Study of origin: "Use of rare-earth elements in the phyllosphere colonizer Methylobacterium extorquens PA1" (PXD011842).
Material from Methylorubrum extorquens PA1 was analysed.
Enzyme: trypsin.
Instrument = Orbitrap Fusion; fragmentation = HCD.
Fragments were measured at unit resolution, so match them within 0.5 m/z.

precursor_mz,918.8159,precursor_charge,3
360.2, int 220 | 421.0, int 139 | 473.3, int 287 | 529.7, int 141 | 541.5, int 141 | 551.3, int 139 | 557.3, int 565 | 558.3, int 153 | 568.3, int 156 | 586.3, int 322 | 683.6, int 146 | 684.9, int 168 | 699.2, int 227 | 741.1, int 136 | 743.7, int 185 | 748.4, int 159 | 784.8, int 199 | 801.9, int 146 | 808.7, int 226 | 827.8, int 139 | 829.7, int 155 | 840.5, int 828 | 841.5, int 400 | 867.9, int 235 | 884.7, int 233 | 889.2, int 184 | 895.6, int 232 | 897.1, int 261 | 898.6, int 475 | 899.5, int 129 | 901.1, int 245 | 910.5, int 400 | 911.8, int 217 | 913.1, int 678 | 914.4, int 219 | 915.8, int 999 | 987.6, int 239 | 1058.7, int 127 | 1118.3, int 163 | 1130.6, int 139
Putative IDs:
1) MDILILGGAGQVGTELQAFPWPEGVR	fairly confident, 90%
Calculated monoisotopic mass: 2753.4211 Da
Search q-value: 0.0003
Organism: Methylorubrum extorquens
Ion assignments: 360.2 is b3; 421.0 is y7²⁺; 473.3 is b4; 557.3 is y5; 558.3 is y5+i; 568.3 is b5-H2O; 586.3 is b5; 840.5 is y7; 841.5 is y7+i; 884.7 is b18²⁺ or b9; 898.6 is y16-H2O²⁺; 913.1 is precursor-H2O³⁺; 987.6 is y8; 1058.7 is y9